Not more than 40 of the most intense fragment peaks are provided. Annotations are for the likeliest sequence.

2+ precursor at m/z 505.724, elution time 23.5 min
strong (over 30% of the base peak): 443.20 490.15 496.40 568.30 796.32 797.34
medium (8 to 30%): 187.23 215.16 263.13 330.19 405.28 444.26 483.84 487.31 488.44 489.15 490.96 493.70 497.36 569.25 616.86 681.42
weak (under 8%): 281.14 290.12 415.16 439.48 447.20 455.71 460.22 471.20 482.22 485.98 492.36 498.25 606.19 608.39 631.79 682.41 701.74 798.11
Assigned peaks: y6 (796.32), y4 (568.30), p-H2O++ (496.40), b4 (443.20), y6 iso1 (797.34), a2 (187.23), b2 (215.16), y4 iso1 (569.25), b3 (330.19), y3 (405.28), y5 (681.42), b4 iso1 (444.26), b5 (606.19), y2 (290.12), y5 iso1 (682.41)
Putative peptide: DVDLYDDR
ID confidence: 99%
Next best: none
Modifications: none; Formula: C42H63N11O18; Calculated mass: 1009.4353 Da; Matched intensity: 61%; Backbone bonds with an ion: 5 of 7; Residues whose order the peaks leave open: D1-V2, D7-R8

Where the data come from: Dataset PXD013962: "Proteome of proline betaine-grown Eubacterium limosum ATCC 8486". The material is from Eubacterium limosum. The study asks which enzymes let the human gut acetogen Eubacterium limosum demethylate proline betaine to N-methyl proline. Cells grown on defined medium with proline betaine were profiled by proteomics, and the proteomes were compared with lactate-grown cells to find the proline betaine:tetrahydrofolate methyltransferase system. Protein cleavage by trypsin. Tandem mass spectra were obtained on Orbitrap Fusion. Low-resolution MS/MS; allow 0.5 m/z on fragment masses.